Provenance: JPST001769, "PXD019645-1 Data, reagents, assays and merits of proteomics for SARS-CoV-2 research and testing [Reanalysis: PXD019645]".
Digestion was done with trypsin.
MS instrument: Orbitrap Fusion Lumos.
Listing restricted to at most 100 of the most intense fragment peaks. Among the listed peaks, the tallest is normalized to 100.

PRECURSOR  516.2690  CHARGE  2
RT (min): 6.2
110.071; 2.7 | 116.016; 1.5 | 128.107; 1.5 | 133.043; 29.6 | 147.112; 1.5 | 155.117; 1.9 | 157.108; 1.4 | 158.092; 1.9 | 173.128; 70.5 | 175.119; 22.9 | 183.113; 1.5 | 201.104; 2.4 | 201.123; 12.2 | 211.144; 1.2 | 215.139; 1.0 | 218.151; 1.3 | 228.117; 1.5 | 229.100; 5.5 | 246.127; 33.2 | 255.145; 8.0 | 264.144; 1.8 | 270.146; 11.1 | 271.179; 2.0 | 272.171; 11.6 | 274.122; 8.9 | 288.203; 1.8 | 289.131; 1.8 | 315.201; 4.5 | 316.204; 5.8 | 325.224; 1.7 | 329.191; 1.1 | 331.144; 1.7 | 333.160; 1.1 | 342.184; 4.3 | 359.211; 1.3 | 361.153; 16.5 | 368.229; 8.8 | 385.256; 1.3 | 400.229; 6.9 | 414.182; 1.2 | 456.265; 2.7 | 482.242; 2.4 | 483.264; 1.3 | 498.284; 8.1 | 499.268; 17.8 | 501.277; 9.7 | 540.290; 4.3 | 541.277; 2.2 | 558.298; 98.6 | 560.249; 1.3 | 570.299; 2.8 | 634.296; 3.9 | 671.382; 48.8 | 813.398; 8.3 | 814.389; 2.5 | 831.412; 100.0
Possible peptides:
1) SIC[Carbamidomethyl]IGTQPR (0.99)
Modified residues: carbamidomethylation on C3 | Formula: C42H74N14O14S | Theoretical neutral mass: 1030.5230 Da | Matched intensity: 82% | Backbone bonds with an ion: 7 of 8 | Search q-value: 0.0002 | Order not shown by the fragments: S1-I2
Ions assigned: 133.04 imm C(cam); 157.11 y1-18; 158.09 y1-17; 173.13 a2; 175.12 y1; 183.11 b2-18; 201.12 b2; 246.13 internal-IC[Carbamidomethyl]-28; 255.15 y2-17; 272.17 y2; 274.12 internal-IC[Carbamidomethyl]; 331.14 internal-C[Carbamidomethyl]IG; 333.16 a3; 361.15 b3; 400.23 y3; 483.26 y4-18; 501.28 y4; 540.29 y5-18; 541.28 y5-17; 558.30 y5; 671.38 y6; 813.40 y7-18; 814.39 y7-17; 831.41 y7